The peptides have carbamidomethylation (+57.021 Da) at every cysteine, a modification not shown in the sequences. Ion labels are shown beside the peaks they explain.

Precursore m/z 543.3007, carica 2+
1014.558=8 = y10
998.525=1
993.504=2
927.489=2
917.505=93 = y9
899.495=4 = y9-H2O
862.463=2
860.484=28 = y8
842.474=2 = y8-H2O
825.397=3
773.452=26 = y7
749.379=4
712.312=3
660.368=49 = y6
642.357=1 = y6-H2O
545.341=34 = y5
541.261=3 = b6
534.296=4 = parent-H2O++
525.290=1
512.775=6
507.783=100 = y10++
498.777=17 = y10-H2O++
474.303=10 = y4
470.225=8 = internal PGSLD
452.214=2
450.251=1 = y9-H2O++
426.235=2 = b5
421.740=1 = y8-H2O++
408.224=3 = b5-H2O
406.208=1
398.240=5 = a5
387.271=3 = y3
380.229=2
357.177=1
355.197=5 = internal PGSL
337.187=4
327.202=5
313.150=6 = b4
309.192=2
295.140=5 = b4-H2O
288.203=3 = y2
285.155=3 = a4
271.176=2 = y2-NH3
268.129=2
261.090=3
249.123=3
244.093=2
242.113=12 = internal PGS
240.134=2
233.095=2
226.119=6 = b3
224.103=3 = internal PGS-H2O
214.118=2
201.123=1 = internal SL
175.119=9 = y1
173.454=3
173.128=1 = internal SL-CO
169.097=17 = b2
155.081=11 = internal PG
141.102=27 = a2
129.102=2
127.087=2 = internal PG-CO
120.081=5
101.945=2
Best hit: APGSLDASVIR
Probability: 99%
Calculated mass: 1084.5877 Da; Mass error: -0.8 ppm; Share of listed intensity explained: 88%; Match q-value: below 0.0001; From protein: Phosphoribosylformylglycinamidine synthase subunit PurL (purL, A0AA86AMW5); Precursor neutral mass: 1084.587 Da; Residues whose order the peaks leave open: none

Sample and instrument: Species listed for the study: Sulfurospirillum multivorans and Sulfurospirillum cavolei NBRC 109482. Cells lysed by bead mill; crude extract run briefly into SDS gel, band excised, reduced, alkylated, trypsin digested, ZipTip desalted; nano-LC C18 90 min gradient, Orbitrap Fusion DDA with HCD. Proteolysis: trypsin. Mass spectrometer Orbitrap Fusion, fragmentation HCD.